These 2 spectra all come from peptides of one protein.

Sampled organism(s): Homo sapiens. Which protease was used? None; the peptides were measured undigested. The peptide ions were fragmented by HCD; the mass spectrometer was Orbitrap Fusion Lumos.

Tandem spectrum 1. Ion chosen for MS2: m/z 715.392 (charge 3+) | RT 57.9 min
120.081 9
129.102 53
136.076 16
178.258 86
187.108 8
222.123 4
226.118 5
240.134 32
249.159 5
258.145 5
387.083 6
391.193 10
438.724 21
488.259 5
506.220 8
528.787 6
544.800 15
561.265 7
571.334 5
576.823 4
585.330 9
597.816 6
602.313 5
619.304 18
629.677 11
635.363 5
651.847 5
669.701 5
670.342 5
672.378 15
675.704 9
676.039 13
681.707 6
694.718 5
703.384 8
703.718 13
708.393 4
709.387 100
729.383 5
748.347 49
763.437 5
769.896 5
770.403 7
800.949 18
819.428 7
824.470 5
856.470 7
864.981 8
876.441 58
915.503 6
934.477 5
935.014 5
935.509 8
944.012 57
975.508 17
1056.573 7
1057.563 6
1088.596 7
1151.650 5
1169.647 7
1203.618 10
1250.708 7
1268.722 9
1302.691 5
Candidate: EKGTQGKIVDLVKELDRDT - 99%
Peak identities:
m/z 391.193: y3
m/z 506.220: y4
m/z 619.304: y5
m/z 748.347: y6
m/z 876.441: y7
m/z 438.724: y7++
m/z 975.508: y8
m/z 488.259: y8++
m/z 1088.596: y9
m/z 544.800: y9++
m/z 1203.618: y10
m/z 602.313: y10++
m/z 1302.691: y11
m/z 651.847: y11++
m/z 708.393: y12++
m/z 800.949: y14++
m/z 864.981: y15++
m/z 915.503: y16++
m/z 944.012: y17++
m/z 629.677: y17+++
m/z 672.378: y18+++
m/z 258.145: b2
m/z 729.383: b7
m/z 1056.573: b10
m/z 528.787: b10++
m/z 1169.647: b11
m/z 585.330: b11++
m/z 1268.722: b12
m/z 763.437: b14++
m/z 856.470: y15-NH3++
m/z 935.014: y17-H2O++
m/z 240.134: b2-H2O
m/z 1151.650: b11-H2O
m/z 1250.708: b12-H2O
m/z 709.387: prec-H2O+++
m/z 935.509: y17-H2O++ 13C

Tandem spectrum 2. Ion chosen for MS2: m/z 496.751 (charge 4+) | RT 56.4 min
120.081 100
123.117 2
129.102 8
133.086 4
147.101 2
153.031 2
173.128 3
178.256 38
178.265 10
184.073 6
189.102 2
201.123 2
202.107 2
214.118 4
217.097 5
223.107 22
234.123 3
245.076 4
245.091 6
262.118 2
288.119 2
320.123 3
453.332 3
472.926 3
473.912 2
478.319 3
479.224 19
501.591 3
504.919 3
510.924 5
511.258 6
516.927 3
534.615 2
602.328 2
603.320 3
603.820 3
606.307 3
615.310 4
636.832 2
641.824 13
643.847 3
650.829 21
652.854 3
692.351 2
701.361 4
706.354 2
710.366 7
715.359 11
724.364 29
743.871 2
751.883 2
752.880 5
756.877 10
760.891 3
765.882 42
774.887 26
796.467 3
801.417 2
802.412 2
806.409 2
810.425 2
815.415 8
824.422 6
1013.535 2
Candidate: EDVKKLYHSEAFTVNFG - 99%
Peak identities:
m/z 223.107: y2
m/z 756.877: y13++
m/z 504.919: y13+++
m/z 245.076: b2
m/z 1013.535: b8
m/z 615.310: b10++
m/z 650.829: b11++
m/z 724.364: b12++
m/z 774.887: b13++
m/z 516.927: b13+++
m/z 824.422: b14++
m/z 320.123: y3-NH3
m/z 606.307: b10-H2O++
m/z 641.824: b11-H2O++
m/z 715.359: b12-H2O++
m/z 765.882: b13-H2O++
m/z 815.415: b14-H2O++
m/z 173.128: internal-TV-CO
m/z 201.123: internal-TV
m/z 214.118: internal-VN
m/z 234.123: internal-NF-CO
m/z 262.118: internal-NF
m/z 288.119: internal-SEA
m/z 120.081: immonium F

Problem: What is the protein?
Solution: Alpha-1-antitrypsin (SERPINA1, P01009).

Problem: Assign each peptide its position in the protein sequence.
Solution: EDVKKLYHSEAFTVNFG (156-172), EKGTQGKIVDLVKELDRDT (186-204).

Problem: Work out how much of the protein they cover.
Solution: 9% coverage, from 36 of 418 residues.